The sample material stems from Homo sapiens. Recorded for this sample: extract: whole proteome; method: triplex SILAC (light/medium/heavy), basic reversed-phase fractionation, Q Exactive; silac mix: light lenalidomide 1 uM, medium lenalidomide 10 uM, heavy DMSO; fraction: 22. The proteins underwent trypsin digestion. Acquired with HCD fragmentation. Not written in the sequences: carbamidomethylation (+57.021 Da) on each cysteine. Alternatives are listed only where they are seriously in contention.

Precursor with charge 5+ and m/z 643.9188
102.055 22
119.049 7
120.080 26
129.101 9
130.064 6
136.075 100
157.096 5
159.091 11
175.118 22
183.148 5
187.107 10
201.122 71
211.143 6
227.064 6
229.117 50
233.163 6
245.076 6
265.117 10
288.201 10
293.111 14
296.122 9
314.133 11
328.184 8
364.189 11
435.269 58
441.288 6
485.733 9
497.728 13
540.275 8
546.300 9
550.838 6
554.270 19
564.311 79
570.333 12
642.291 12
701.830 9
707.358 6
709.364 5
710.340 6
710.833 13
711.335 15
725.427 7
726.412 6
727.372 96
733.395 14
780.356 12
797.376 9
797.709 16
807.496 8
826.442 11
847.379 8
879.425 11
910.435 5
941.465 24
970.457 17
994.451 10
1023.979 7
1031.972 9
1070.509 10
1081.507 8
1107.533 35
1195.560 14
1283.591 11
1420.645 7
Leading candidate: DLVGMGHHFLPSEPTKWNVEDVYEFIR 99%
Calculated monoisotopic mass: 3214.5546 Da
Precursor mass error: +0.9 ppm
Explained intensity: 81%
Bonds covered: 14 of 26
Neutral mass: 3214.558 Da
Stretches of unproven order: D1-L2, G4-H8, P11-E13, P14-V19
Matched peaks:
102.055 22 imm E
119.049 7 ?
120.080 26 imm F
129.101 9 int(VG-CO)
130.064 6 ?
136.075 100 imm Y
157.096 5 int(VG)
159.091 11 imm W
175.118 22 y1
183.148 5 int(LP-CO)
187.107 10 ?
201.122 71 a2
211.143 6 int(LP)
227.064 6 int(ED-H2O)
229.117 50 b2
233.163 6 ?
245.076 6 int(ED)
265.117 10 int(YE-CO)
288.201 10 y2
293.111 14 int(YE)
296.122 9 int(PSE-H2O)
314.133 11 int(PSE)
328.184 8 b3
364.189 11 y5++
435.269 58 y3
441.288 6 ?
485.733 9 ?
497.728 13 b9++
540.275 8 ?
546.300 9 y4-H2O
550.838 6 ?
554.270 19 b10++
564.311 79 y4
570.333 12 ?
642.291 12 ?
701.830 9 b13-H2O++
707.358 6 ?
709.364 5 y5-H2O
710.340 6 y5-NH3
710.833 13 b13++
711.335 15 b13++ isotope
725.427 7 ?
726.412 6 ?
727.372 96 y5
733.395 14 ?
780.356 12 ?
797.376 9 b21+++
797.709 16 b21+++ isotope
807.496 8 ?
826.442 11 y6
847.379 8 b8
879.425 11 ?
910.435 5 ?
941.465 24 y7
970.457 17 ?
994.451 10 b9
1023.979 7 ?
1031.972 9 ?
1070.509 10 y8
1081.507 8 ?
1107.533 35 b10
1195.560 14 b21++
1283.591 11 ?
1420.645 7 ?